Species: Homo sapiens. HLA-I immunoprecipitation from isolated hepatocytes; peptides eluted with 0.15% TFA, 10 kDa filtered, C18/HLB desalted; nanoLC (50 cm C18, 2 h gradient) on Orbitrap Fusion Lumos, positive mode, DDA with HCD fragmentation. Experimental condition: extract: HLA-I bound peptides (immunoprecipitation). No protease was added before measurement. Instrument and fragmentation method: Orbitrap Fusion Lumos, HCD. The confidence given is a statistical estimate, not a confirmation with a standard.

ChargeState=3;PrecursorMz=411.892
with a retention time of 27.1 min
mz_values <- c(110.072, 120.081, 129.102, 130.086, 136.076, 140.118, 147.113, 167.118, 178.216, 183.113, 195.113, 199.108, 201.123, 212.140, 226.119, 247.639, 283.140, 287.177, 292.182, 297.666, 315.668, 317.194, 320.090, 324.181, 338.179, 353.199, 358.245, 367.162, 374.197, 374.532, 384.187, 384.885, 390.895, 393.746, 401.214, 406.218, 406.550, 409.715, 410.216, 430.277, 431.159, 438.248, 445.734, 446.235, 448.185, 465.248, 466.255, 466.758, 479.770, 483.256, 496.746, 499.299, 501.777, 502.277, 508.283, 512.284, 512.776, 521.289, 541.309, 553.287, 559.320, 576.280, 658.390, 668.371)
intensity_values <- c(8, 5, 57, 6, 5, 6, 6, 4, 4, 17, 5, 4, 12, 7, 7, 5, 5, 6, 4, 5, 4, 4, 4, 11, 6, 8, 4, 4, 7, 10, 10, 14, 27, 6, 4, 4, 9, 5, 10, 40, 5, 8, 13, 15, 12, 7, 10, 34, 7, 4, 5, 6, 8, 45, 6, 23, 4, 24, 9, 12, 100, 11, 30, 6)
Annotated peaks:
430.277 → y4+
559.320 → y5+ +E
658.390 → y6+ +V
393.746 → y7++ +K
479.770 → y9++ +GD
553.287 → y10++ +M[Oxidation]
448.185 → b4+
576.280 → b5+ +K
338.179 → b6++ +V
541.309 → y5-H2O+
521.289 → y10-CH4SO++
212.140 → b2-CH4SO+
384.187 → b4-CH4SO+
431.159 → b4-NH3+
512.284 → b5-CH4SO+
406.218 → p-NH3+++
320.090 → internal M[Oxidation]GD
Best match: KM[Oxidation]GDKVEARAI - 0.99
Formula: C51H92N16O17S
Theoretical neutral mass: 1232.6547 Da
Bonds covered: 6 of 10
Protein match: Pyruvate carboxylase, mitochondrial (PC, P11498)
Precursor neutral mass: 1232.654 Da
Order taken from the database: G3-D4, A8-I11